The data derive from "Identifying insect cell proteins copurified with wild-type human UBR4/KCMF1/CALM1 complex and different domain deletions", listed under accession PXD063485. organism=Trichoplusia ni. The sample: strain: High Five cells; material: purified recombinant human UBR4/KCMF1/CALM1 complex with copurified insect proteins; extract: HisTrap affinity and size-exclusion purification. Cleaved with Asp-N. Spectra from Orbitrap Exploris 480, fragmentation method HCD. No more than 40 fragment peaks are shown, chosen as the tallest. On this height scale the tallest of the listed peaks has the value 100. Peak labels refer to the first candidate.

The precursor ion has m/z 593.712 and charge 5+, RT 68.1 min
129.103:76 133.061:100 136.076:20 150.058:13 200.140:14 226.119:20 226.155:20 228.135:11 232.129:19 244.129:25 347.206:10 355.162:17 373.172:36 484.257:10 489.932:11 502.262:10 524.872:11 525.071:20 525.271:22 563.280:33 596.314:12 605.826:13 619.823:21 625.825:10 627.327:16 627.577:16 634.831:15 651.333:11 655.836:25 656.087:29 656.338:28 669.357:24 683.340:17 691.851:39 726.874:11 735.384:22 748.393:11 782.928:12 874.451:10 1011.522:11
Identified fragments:
y(1) 133.061
b(13)++ 691.851
b(3) 373.172
b(2) 244.129
b(6) 669.357
y(13)++ 735.384
b(2)-H2O 226.119
int(PK) 226.155
y(2) 232.129
b(13)-NH3++ 683.340
b(3)-H2O 355.162
b(12)++ 634.831
int(KA) 200.140
y(14)-H2O++ 782.928
y(5) 596.314
b(14)++ 748.393
y(13)-NH3++ 726.874
int(NI) 228.135
b(12)-H2O++ 625.825
Proposed peptide: DKEPKAPDKSATNISTEDSKLIHNLVN
Assignment confidence: very likely, 90%
Molecular formula: C126H210N36O46
Intensity explained: 51%
Bond coverage: 9 of 26
Stretches of unproven order: D1-K2, P4-A6, P7-T12, S15-I22, H23-L25